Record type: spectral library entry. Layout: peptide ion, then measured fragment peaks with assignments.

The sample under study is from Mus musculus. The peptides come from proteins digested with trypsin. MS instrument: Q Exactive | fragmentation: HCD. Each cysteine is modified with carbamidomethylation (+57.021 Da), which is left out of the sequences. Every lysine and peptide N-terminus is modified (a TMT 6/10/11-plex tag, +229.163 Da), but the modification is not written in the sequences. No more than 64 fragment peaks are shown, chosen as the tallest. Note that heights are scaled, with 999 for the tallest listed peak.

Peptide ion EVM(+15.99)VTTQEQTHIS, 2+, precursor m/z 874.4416
101.071,41 imm. Q
110.072,999 imm. H
167.082,33
167.093,29
178.134,30
193.109,78
195.088,25
211.119,41
212.103,81
213.087,32
223.156,199
230.114,67
230.171,358 cleaved tag
239.095,29
239.114,161
240.098,65
241.083,35
251.151,138
258.109,73
285.010,69
299.062,95
331.218,127 a(1)
341.148,25
352.198,39 int(THI)
355.070,184
356.192,69 y(3)
359.028,29
359.213,222 b(1)
376.275,36
403.220,30
412.741,32
430.286,147 a(2)
435.733,41
444.739,63
458.283,154 b(2)
473.328,162
499.762,29
541.318,96 b(3)-CH4SO
582.292,30
605.318,126 b(3)
612.390,25
640.388,119 b(4)-CH4SO
656.343,27
663.366,26
672.837,25
681.837,102
697.366,24
704.385,118 b(4)
723.424,25
741.436,87 b(5)-CH4SO
776.424,25
805.434,101 b(5)
843.474,35
906.484,30 b(6)
952.527,29
970.544,56 b(7)-CH4SO
1034.531,24 b(7)
1035.538,26 b(7) iso1
1099.580,70 b(8)-CH4SO
1163.586,24 b(8)
1164.592,33 b(8) iso1
1227.645,33 b(9)-CH4SO
1329.693,30
1614.378,24
Match confidence: 0.99

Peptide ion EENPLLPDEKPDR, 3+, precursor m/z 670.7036
102.055,86 imm. E
110.072,341
136.076,49
158.093,87 y(1)-NH3
158.118,33
173.150,29
175.119,642 y(1)
176.160,52
183.150,76 int(PL-CO)
186.153,54
188.160,90
211.145,33 int(PL)
213.087,29 int(PD)
230.170,999 cleaved tag
268.674,62
301.653,49
313.244,58
331.218,140 a(1)
343.255,71
350.180,31
359.213,309 b(1)
372.733,116 y(4) 2+
376.276,430
387.200,96 y(3)
428.249,95 y(5)-H2O 2+
437.254,297 y(5) 2+
444.303,32
447.314,105
460.260,60 a(2)
464.271,95
472.296,107
487.308,76 int(EK)
488.255,187 b(2)
526.764,107
543.294,170 y(7) 2+
545.294,83
574.306,78 a(3)
578.335,62
586.341,97
592.372,105
602.299,978 b(3)
637.873,101
664.699,60 parent-H2O 3+
697.410,50
699.350,112 b(4)
699.397,61
705.402,62
764.400,53
784.437,107 a(5)
786.423,71
812.434,225 b(5)
816.432,78
840.396,68
873.501,139 y(5)
911.463,80 int(PDEKPD)
915.463,165
918.486,68 b(12) 2+
925.521,113 b(6)
926.985,77
1025.545,29
1085.579,204 y(7)
1183.607,67
1184.608,100
1199.664,50
Match confidence: 0.99